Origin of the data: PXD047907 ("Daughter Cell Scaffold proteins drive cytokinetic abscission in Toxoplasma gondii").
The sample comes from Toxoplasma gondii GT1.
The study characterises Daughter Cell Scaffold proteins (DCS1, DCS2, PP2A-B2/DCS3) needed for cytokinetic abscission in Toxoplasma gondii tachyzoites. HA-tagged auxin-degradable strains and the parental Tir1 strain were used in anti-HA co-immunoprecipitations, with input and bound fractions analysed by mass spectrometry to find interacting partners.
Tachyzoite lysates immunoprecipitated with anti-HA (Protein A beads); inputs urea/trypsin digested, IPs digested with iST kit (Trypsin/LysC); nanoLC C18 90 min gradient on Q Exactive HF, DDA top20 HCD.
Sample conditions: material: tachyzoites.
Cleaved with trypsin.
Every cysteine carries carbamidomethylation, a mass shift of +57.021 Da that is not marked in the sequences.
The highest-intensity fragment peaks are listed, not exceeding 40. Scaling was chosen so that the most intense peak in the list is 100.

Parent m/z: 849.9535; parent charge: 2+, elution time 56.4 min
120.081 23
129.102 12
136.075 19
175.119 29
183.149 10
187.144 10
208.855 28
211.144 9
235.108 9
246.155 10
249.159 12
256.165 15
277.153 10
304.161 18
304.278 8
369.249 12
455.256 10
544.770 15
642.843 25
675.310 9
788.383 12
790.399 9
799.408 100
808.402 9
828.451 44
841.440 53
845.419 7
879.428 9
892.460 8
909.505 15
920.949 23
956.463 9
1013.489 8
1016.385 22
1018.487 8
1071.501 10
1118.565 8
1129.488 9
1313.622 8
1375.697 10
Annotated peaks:
precursor-17^2+	841.440
y1	175.119
F immonium	120.081
b6	788.383
y2	246.155
b8	956.463
Best match: RSNPFWPAPPRFAR (likely, 75%); alternatively another sequence or form (long shot, 25%)